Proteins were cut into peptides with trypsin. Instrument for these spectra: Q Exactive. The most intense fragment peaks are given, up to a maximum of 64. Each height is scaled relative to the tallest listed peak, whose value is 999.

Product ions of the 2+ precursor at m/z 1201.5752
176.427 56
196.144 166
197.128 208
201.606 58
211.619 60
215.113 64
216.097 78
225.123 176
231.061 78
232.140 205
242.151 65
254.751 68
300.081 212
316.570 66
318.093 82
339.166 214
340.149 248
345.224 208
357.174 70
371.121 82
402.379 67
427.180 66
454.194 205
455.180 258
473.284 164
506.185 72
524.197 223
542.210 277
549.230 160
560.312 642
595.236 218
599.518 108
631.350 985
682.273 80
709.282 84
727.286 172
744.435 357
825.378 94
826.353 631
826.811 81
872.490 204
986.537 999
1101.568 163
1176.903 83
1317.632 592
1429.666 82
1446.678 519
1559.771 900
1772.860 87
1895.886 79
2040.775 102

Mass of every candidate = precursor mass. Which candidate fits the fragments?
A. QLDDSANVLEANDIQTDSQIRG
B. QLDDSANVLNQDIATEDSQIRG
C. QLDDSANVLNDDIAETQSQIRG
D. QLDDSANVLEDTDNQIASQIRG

D fits best. Matched b and y ions stand at 10 for A, 9 for B, 9 for C and 15 for D.

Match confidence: 0.99
Identified fragments: 215.11 [y2-NH3], 216.10 [internal-SQ], 225.12 [b2-NH3], 231.06 [internal-DD], 232.14 [y2], 242.15 [b2], 300.08 [internal-DDS-H2O], 318.09 [internal-DDS], 339.17 [b3-H2O], 340.15 [b3-NH3], 345.22 [y3], 357.17 [b3], 454.19 [b4-H2O], 455.18 [b4-NH3], 473.28 [y4], 542.21 [b5-NH3], 560.31 [y5], 631.35 [y6], 727.29 [b7-NH3], 744.44 [y7], 825.38 [b8-H2O], 826.35 [b8-NH3], 872.49 [y8], 986.54 [y9], 1101.57 [y10], 1317.63 [y12], 1429.67 [y13-NH3], 1446.68 [y13], 1559.77 [y14], 1772.86 [y16]